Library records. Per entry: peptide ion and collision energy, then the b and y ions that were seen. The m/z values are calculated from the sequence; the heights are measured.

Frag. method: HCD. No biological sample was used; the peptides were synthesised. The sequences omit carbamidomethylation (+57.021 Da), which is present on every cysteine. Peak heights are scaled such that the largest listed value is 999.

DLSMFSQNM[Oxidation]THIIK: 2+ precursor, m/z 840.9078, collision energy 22
147.113 270 y1
229.118 130 b2
260.197 290 y2
316.150 310 b3
373.281 160 y3
447.191 170 b4
510.340 140 y4
544.282 50 y9 2+
594.259 220 b5
611.388 70 y5
617.816 380 y10 2+
681.291 70 b6
683.336 420 y11 2+
711.313 90 b12 2+
726.852 999 y12 2+
758.423 100 y6
767.855 90 b13 2+
783.394 230 y13 2+
872.466 280 y7
923.393 30 b8
1000.524 180 y8
1087.556 819 y9
1171.476 30 b10
1234.625 539 y10
1308.535 150 b11
1365.665 100 y11
1421.619 270 b12
1452.697 50 y12
1534.703 310 b13

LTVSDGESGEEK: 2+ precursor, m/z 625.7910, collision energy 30
147.113 70 y1
215.139 370 b2
276.155 50 y2
405.198 20 y3
462.219 80 y4
518.725 50 y10 2+
549.251 130 y5
678.294 40 y6
735.316 350 y7
850.342 270 y8
937.375 999 y9
1036.443 649 y10
1137.491 160 y11

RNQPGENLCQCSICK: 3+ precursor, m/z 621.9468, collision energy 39
147.113 509 y1
200.109 50 b3 2+
271.151 180 b2
307.143 859 y2
398.688 50 b7 2+
399.210 999 b3
420.228 100 y3
455.230 130 b8 2+
507.260 240 y4
553.284 290 b5
667.290 280 y5
682.327 579 b6
779.348 270 b13 2+
795.349 100 y6
796.370 809 b7
909.454 160 b8
955.379 210 y7
1069.484 70 b9

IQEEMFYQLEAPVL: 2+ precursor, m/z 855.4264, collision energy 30
132.102 30 y1
231.170 120 y2
242.150 160 b2
328.223 999 y3
371.193 110 b3
399.260 250 y4
500.235 70 b4
528.303 20 y5
641.387 20 y6
778.344 140 b6
941.407 100 b7
1069.466 150 b8
1182.550 60 b9

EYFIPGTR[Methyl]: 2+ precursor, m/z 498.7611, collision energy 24
222.632 60 y4 2+
279.174 20 y5 2+
293.113 120 b2
347.204 20 y3
440.182 150 b3
444.257 999 y4
553.266 20 b4
557.341 100 y5
704.409 200 y6

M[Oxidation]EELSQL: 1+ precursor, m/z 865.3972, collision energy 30
260.160 60 y2
277.085 559 b2
347.193 60 y3
406.128 999 b3
460.277 20 y4
519.212 230 b4
606.244 90 b5
734.303 20 b6

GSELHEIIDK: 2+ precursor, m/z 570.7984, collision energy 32
145.061 213 b2
147.113 696 y1
262.140 999 y2
274.103 505 b3
375.224 326 y3
377.708 427 y6 2+
387.187 79 b4
434.250 449 y7 2+
488.308 281 y4
498.772 202 y8 2+
524.246 303 b5
542.288 281 y9 2+
617.350 483 y5
653.289 561 b6
754.409 954 y6
766.373 618 b7
867.493 292 y7
879.457 270 b8
994.484 270 b9
996.536 101 y8

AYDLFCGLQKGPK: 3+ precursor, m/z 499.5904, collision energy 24
235.108 90 b2
301.187 20 y3
350.135 50 b3
444.242 40 y8 2+
517.776 130 y9 2+
557.341 10 y5
574.318 150 y10 2+
631.832 999 y11 2+
713.363 180 y12 2+
727.446 40 y7
887.477 40 y8
1034.545 10 y9

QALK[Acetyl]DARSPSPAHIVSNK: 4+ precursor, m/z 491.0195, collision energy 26
147.113 70 y1
200.103 20 b2
313.187 70 b3
348.188 20 y3
349.203 140 y6 2+
413.233 60 b7 2+
431.574 20 y12 3+
433.248 80 y8 2+
447.256 140 y4
455.253 999 y13 3+
476.764 10 y9 2+
493.595 719 y14 3+
525.291 50 y10 2+
550.297 629 y15 3+
560.340 150 y5
568.807 60 y11 2+
587.992 400 y16 3+
597.317 40 b11 2+
598.320 40 b5
605.655 30 b17 3+
611.671 80 y17 3+
697.399 40 y6
739.889 40 y14 2+

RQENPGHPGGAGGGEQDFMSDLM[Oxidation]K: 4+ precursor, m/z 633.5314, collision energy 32
147.113 100 y1
285.167 29 b2
294.148 143 y2
370.669 29 y6 2+
405.859 29 b13 3+
407.232 128 y3
410.196 86 b7 2+
414.210 57 b3
424.866 14 b14 3+
444.204 29 y7 2+
467.880 29 b15 3+
487.234 29 b9 2+
515.744 100 b10 2+
522.259 86 y4
528.253 114 b4
548.909 29 b17 3+
551.263 200 b11 2+
579.774 300 b12 2+
608.284 528 b13 2+
609.291 714 y5
617.266 14 y18 3+
625.305 29 b5
636.795 999 b14 2+
682.327 100 b6
701.316 814 b15 2+
740.332 500 y6
765.346 128 b16 2+
819.386 714 b7
822.859 814 b17 2+
887.400 171 y7
896.393 86 b18 2+
973.460 29 b9
1002.427 143 y8
1062.943 14 b21 2+
1101.518 14 b11
1130.486 29 y9
1259.528 29 y10

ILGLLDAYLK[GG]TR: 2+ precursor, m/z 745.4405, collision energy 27
175.119 40 y1
227.175 200 b2
276.167 130 y2
284.197 500 b3
397.281 390 b4
490.762 10 y7 2+
510.365 110 b5
518.305 230 y3
547.304 70 y8 2+
603.846 50 y9 2+
625.392 70 b6
631.389 290 y4
632.356 290 y10 2+
688.898 220 y11 2+
696.429 60 b7
794.452 380 y5
859.492 70 b8
865.489 350 y6
972.576 30 b9
980.516 999 y7
1093.600 809 y8
1206.684 70 y9
1214.714 30 b10
1263.706 509 y10
1376.790 30 y11